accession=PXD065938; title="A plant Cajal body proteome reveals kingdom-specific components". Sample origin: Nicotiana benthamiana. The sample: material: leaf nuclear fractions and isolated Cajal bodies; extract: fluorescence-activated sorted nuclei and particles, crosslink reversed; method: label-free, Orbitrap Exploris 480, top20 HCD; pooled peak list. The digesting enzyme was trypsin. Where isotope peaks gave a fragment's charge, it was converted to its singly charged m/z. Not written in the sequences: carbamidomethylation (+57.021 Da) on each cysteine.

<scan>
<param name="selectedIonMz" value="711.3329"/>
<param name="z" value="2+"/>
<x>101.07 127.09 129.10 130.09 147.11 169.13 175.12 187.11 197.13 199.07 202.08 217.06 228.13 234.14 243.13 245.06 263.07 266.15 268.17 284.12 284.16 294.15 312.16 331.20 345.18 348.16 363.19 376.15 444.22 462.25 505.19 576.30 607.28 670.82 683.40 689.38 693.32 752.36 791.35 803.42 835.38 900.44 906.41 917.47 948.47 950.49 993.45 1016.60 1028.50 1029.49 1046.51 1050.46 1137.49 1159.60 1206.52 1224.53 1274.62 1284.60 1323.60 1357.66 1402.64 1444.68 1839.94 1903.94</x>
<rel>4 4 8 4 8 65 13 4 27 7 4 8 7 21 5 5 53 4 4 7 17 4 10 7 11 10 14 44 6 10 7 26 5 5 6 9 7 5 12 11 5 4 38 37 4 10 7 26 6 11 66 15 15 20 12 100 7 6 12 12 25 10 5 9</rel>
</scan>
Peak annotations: 147.11: y1; 234.14: y2; 363.19: y3; 462.25: y4; 576.30: y5; 689.38: y6; 803.42: y7; 917.47: y8; 1046.51: y9; 1159.60: y10; 1274.62: y11; 263.07: b2; 376.15: b3; 505.19: b4; 129.10: y1-H2O; 130.09: y1-NH3; 345.18: y3-H2O; 900.44: y8-NH3; 1028.50: y9-H2O; 1029.49: y9-NH3; 199.07: b2-CH4SO; 245.06: b2-H2O; 312.16: b3-CH4SO; 348.16: a3; 228.13: int NL; 243.13: int IE
Interpretation: M(+15.99)DIENNLNVESK, probability 0.99
Modified residues: oxidation on M1 | Formula: C57H96N16O24S | Mass error: +0.6 ppm | Intensity explained: 44% | Bonds covered: 11 of 11 | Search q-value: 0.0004 | Neutral mass: 1420.651 Da